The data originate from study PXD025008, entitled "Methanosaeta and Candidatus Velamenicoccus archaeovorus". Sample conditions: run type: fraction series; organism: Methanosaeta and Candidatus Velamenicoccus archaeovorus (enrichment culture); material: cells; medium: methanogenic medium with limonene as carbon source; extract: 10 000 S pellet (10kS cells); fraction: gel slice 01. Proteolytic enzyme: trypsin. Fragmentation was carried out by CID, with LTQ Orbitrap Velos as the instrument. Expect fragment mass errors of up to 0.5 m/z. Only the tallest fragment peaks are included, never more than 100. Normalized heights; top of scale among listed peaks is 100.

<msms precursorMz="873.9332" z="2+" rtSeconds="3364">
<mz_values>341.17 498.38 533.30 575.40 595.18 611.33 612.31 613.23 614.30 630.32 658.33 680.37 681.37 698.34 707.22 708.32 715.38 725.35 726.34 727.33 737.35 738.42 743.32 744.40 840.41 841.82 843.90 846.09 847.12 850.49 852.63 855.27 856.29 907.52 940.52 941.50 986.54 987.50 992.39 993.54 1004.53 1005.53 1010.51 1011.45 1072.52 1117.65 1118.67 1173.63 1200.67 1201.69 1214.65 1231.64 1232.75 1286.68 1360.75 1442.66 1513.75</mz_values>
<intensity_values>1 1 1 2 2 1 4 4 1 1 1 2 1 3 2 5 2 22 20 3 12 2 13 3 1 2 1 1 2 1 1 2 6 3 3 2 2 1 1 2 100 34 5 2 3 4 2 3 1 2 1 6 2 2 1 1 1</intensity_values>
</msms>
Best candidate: EGSLENIPGIGM(ox)DLASK
Confidence: near certain, 99%
Formula: C73H123N19O28S
Precursor error: +0.7 ppm
Share of listed intensity explained: 72%
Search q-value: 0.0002
Stretches of unproven order: E1-E5, G9-I10, D13-L14, S16-K17
Peak identities: 1004.53 -> y10, 1005.53 -> y10 isotope, 725.35 -> b7-H2O, 743.32 -> b7, 737.35 -> y7, 1231.64 -> y12, 1010.51 -> b10, 1117.65 -> y11, 612.31 -> b6-H2O, 744.40 -> b7 isotope, 907.52 -> y9, 1118.67 -> y11 isotope, 738.42 -> y7 isotope, 715.38 -> a7, 993.54 -> b10-NH3, 1232.75 -> y12 isotope, 680.37 -> y6, 1011.45 -> b10 isotope, 1513.75 -> b15, 840.41 -> b8, 1442.66 -> b14, 533.30 -> y5